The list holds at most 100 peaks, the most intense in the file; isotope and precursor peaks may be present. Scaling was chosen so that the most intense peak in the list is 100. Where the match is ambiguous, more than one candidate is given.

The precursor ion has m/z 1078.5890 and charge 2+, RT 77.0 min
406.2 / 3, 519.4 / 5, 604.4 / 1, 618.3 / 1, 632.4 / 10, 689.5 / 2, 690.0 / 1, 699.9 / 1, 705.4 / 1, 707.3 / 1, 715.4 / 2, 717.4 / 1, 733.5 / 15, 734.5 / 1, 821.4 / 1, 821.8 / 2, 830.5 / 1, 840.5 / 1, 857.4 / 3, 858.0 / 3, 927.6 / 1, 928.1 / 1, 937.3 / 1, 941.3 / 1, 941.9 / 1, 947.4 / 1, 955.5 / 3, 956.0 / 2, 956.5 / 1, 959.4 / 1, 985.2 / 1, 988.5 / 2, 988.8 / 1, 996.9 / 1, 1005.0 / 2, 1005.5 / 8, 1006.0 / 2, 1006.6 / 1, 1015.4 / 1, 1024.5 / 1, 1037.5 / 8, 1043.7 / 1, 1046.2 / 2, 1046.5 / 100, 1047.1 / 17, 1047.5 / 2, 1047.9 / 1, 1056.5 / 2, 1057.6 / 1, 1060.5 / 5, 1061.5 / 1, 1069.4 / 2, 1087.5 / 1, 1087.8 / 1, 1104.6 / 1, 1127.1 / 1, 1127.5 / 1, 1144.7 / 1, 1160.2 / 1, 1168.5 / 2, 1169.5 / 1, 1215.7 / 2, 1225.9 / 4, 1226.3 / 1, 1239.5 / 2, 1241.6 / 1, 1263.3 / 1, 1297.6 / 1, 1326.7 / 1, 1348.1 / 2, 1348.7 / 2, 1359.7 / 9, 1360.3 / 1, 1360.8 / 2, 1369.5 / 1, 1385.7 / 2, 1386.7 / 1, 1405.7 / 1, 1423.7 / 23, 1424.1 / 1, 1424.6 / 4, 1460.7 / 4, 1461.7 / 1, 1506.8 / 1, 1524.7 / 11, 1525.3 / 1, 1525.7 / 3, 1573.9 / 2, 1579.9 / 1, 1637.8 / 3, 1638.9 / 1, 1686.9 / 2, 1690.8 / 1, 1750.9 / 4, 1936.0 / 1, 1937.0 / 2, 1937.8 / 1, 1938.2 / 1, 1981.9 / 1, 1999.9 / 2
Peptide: [TMTpro]-TLLTPSAVGATSGFM[Oxidation]GVAR
Assignment confidence: 99%
Other candidates: none in contention
Mods: a TMTpro tag on the N-terminus and oxidation on M15; Monoisotopic mass: 2155.1632 Da; Error: +0.1 ppm; Species: Streptomyces formicae; Observed mass: 2155.163 Da; Residues whose order the peaks leave open: P5-A7, V8-G13, F14-R19
Peak labels: 1423.7: y15, 733.5: b4, 1524.7: y16, 632.4: b3, 519.4: b2, 1460.7: b13, 1750.9: y18, 1637.8: y17, 406.2: b1, 988.5: b7, 734.5: b4 iso1, 1461.7: b13 iso1, 1638.9: y17 iso1

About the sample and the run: In terms of species, the sample is from Streptomyces formicae. Sample details: material: whole-cell biomass; medium: SFM agar; time: 5 days growth. Proteins were cut into peptides with trypsin. Spectra from Orbitrap Eclipse, fragmentation method CID. Fragment m/z values are accurate only to about 0.5.